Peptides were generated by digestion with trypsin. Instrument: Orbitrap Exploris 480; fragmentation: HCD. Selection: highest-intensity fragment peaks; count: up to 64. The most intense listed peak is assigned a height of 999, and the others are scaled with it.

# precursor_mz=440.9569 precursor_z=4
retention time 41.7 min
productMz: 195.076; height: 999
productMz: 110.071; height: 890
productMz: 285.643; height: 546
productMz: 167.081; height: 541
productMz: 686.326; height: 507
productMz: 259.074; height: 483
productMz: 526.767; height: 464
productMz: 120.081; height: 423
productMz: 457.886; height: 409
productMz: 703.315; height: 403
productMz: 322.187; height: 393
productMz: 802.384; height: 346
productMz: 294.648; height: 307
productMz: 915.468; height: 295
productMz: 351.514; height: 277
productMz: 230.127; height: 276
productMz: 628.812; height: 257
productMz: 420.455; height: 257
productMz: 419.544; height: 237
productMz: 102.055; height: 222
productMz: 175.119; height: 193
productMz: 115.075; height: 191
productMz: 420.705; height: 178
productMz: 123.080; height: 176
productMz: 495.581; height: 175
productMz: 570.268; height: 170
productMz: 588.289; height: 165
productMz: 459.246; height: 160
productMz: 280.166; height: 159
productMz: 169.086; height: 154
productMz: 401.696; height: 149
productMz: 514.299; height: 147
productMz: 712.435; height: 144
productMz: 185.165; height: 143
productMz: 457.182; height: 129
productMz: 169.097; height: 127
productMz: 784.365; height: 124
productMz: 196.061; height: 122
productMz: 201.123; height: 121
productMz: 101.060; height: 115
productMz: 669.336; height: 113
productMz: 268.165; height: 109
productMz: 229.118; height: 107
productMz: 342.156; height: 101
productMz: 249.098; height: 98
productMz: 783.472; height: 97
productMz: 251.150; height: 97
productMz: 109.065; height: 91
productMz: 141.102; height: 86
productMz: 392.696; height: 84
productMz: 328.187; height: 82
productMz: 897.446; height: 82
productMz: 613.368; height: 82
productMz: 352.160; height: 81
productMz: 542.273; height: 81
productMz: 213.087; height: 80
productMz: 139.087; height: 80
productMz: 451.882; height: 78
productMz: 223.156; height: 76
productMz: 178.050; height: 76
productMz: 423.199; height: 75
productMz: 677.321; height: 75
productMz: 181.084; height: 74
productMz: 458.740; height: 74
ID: EM[Oxidation]LDGFHLVDEHFR, firm, 99%
PTMs: oxidation on M2; Chemical formula: C78H113N21O24S; Calculated mass: 1759.7988 Da; Mass error: -0.2 ppm; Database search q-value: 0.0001; Precursor neutral mass: 1759.798 Da; Order taken from the database: E1-M2, G5-F6
Peak labels:
productMz: 195.076; height: 999; annotation: ?
productMz: 110.071; height: 890; annotation: immonium H
productMz: 285.643; height: 546; annotation: y4-H2O²⁺
productMz: 167.081; height: 541; annotation: ?
productMz: 686.326; height: 507; annotation: y11²⁺
productMz: 259.074; height: 483; annotation: b2-H2O
productMz: 526.767; height: 464; annotation: y8²⁺
productMz: 120.081; height: 423; annotation: immonium F
productMz: 457.886; height: 409; annotation: y11³⁺
productMz: 703.315; height: 403; annotation: y5
productMz: 322.187; height: 393; annotation: y2
productMz: 802.384; height: 346; annotation: y6
productMz: 294.648; height: 307; annotation: y4²⁺
productMz: 915.468; height: 295; annotation: y7
productMz: 351.514; height: 277; annotation: y8³⁺
productMz: 230.127; height: 276; annotation: y3²⁺
productMz: 628.812; height: 257; annotation: y10²⁺
productMz: 420.455; height: 257; annotation: ?
productMz: 419.544; height: 237; annotation: y10³⁺
productMz: 102.055; height: 222; annotation: a1
productMz: 175.119; height: 193; annotation: y1
productMz: 115.075; height: 191; annotation: ?
productMz: 420.705; height: 178; annotation: ?
productMz: 123.080; height: 176; annotation: ?
productMz: 495.581; height: 175; annotation: y12³⁺
productMz: 570.268; height: 170; annotation: ?
productMz: 588.289; height: 165; annotation: y4
productMz: 459.246; height: 160; annotation: y3
productMz: 280.166; height: 159; annotation: ?
productMz: 169.086; height: 154; annotation: ?
productMz: 401.696; height: 149; annotation: y6²⁺
productMz: 514.299; height: 147; annotation: ?
productMz: 712.435; height: 144; annotation: ?
productMz: 185.165; height: 143; annotation: ?
productMz: 457.182; height: 129; annotation: int. DGFH
productMz: 169.097; height: 127; annotation: ?
productMz: 784.365; height: 124; annotation: ?
productMz: 196.061; height: 122; annotation: ?
productMz: 201.123; height: 121; annotation: int. LD-CO
productMz: 101.060; height: 115; annotation: ?
productMz: 669.336; height: 113; annotation: ?
productMz: 268.165; height: 109; annotation: ?
productMz: 229.118; height: 107; annotation: int. LD
productMz: 342.156; height: 101; annotation: int. GFH
productMz: 249.098; height: 98; annotation: ?
productMz: 783.472; height: 97; annotation: ?
productMz: 251.150; height: 97; annotation: int. HL
productMz: 109.065; height: 91; annotation: ?
productMz: 141.102; height: 86; annotation: ?
productMz: 392.696; height: 84; annotation: ?
productMz: 328.187; height: 82; annotation: int. LVD
productMz: 897.446; height: 82; annotation: ?
productMz: 613.368; height: 82; annotation: ?
productMz: 352.160; height: 81; annotation: y5²⁺
productMz: 542.273; height: 81; annotation: ?
productMz: 213.087; height: 80; annotation: b2-CH4SO
productMz: 139.087; height: 80; annotation: ?
productMz: 451.882; height: 78; annotation: ?
productMz: 223.156; height: 76; annotation: int. HL-CO
productMz: 178.050; height: 76; annotation: ?
productMz: 423.199; height: 75; annotation: ?
productMz: 677.321; height: 75; annotation: y11-H2O²⁺
productMz: 181.084; height: 74; annotation: ?
productMz: 458.740; height: 74; annotation: ?